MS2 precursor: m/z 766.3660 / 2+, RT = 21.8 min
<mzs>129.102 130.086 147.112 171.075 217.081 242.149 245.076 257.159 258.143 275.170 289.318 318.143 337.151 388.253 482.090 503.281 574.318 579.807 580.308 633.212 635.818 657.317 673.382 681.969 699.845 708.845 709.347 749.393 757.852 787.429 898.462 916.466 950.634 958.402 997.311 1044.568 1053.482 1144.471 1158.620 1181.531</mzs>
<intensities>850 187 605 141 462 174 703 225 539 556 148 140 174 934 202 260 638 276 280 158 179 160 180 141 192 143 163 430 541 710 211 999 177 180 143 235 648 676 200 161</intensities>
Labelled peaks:
916.466,y8
388.253,y3
129.102,y1-H2O
787.429,y7
245.076,b2
1144.471,b10
574.318,y5
147.112,y1
275.170,y2
757.852,prec-NH3++
258.143,y2-NH3
217.081,a2
580.308,y10++ iso1
579.807,y10++
503.281,y4
1044.568,y9
257.159,y2-H2O
898.462,y8-H2O
1158.620,y10
699.845,y12-H2O++
130.086,y1-NH3
673.382,y6
958.402,b8
635.818,y11-NH3++
242.149,int. LQ
709.347,y12++ iso1
708.845,y12++
Match: DEENKENVADLQK
Est. probability: 0.99
Mods: none | Chemical formula: C62H102N18O27 | Calculated monoisotopic mass: 1530.7162 Da | Error: +0.8 ppm | Explained intensity: 80% | Backbone bonds with an ion: 12 of 12 | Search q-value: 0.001 | From protein: Nucleoporin NUP116/NSP116 (NUP116, Q02630) | Location: 931-943 | Species: Saccharomyces cerevisiae | Observed mass: 1530.717 Da | Specificity: one end was not made by the enzyme | Residues whose order the peaks leave open: none

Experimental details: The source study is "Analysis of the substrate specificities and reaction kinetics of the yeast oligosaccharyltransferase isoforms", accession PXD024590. The sample derives from Saccharomyces cerevisiae. Sample details: strain: BY4742 derivative; material: purified oligosaccharyltransferase complex; genotype: OST3 complex only (ost6 deletion, OST3 overexpression, OST4-1D4 tag); extract: tryptic peptides, EndoH deglycosylated. Digested with trypsin. Spectra were acquired by HCD fragmentation; the instrument was Q Exactive.